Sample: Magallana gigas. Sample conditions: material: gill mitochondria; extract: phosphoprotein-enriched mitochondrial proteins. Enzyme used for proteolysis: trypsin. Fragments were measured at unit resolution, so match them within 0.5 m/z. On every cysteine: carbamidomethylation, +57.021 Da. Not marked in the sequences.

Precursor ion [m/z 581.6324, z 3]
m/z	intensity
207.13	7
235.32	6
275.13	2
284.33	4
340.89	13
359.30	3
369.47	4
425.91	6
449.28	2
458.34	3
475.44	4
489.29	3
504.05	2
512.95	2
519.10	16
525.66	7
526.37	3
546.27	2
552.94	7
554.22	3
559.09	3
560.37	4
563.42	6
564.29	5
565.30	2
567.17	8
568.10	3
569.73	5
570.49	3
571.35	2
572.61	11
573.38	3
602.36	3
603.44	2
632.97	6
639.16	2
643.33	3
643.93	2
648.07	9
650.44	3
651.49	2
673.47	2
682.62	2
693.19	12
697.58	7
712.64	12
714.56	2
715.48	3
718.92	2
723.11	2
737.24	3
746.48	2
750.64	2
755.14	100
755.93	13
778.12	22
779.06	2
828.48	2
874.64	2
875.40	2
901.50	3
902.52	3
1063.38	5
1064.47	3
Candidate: GMMEMLTVLGIPHTGR (confidence 0.99)
Modified residues: none | Chemical formula: C74H127N21O21S3 | Precursor error: +4.4 ppm | Cleavages seen: 8 of 15
Fragment annotation: y(14)^2 (778.12), y(14)^3 (519.10), y(6)^2 (340.89), y(13)^2 (712.64), b(6) (693.19), y(12)^2 (648.07), y(5) (567.17), y(10)^2 (525.66), y(8)^2 (425.91), b(10) (1063.38), b(10) 13C (1064.47), y(7) (737.24), y(5) 13C (568.10)